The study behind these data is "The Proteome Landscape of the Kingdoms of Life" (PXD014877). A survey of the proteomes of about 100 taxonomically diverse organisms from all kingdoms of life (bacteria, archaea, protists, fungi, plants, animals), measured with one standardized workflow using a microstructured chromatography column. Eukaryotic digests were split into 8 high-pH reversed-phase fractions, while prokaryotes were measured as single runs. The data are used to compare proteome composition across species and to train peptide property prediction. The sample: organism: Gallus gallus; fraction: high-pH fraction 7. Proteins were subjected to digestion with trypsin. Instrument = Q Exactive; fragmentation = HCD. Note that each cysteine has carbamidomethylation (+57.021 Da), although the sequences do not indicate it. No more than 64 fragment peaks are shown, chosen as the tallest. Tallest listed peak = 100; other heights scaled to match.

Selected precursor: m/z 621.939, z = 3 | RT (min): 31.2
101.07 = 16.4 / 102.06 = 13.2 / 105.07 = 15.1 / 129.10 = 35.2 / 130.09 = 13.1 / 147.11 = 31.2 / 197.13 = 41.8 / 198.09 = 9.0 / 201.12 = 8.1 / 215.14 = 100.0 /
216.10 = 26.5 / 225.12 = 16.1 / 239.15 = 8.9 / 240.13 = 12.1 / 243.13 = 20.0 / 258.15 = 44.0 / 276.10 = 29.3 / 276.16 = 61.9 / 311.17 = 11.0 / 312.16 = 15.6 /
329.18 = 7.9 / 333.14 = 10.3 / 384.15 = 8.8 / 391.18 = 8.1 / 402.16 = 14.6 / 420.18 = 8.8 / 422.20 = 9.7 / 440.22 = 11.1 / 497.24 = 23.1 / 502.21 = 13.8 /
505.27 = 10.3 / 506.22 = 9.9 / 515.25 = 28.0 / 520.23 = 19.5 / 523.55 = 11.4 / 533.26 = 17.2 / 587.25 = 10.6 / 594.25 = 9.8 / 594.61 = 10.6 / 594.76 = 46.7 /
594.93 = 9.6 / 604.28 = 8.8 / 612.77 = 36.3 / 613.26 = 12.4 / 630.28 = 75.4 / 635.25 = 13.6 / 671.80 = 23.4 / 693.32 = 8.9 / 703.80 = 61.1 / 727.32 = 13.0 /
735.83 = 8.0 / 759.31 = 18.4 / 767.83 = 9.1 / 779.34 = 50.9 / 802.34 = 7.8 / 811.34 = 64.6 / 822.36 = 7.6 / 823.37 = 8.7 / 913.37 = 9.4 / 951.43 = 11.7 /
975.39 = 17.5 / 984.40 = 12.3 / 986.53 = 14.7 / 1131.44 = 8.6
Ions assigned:
147.11: y1
276.16: y2
391.18: y3
520.23: y4
635.25: y5
975.39: y8
594.76: y10++
630.28: y11++
703.80: y12++
767.83: y13++
811.34: y14++
243.13: b2
129.10: y1-H2O
130.09: y1-NH3
258.15: y2-H2O
502.21: y4-H2O
671.80: y12-CH4SO++
735.83: y13-CH4SO++
759.31: y13-NH3++
779.34: y14-CH4SO++
802.34: y14-H2O++
225.12: b2-H2O
312.16: b3-H2O
440.22: b4-H2O
587.25: b5-H2O
102.06: a1
215.14: a2
198.09: internal-SQ-H2O
201.12: internal-LS
216.10: internal-SQ
276.10: internal-QM(+15.99)
311.17: internal-LSQ-H2O
329.18: internal-LSQ
101.07: imm(Q)
ID: ELSQM(+15.99)AGRPQDDEDEK, almost certain
Mods: oxidation on M5 | Molecular formula: C73H118N22O33S | Monoisotopic mass: 1862.7952 Da | Share of listed intensity explained: 69% | Bonds covered: 11 of 15 | Protein match: protein-serine/threonine phosphatase (PPM1G, A0A8V0Y864) | Position in protein: 88-103 | Organism: Gallus gallus | Measured neutral mass: 1862.795 Da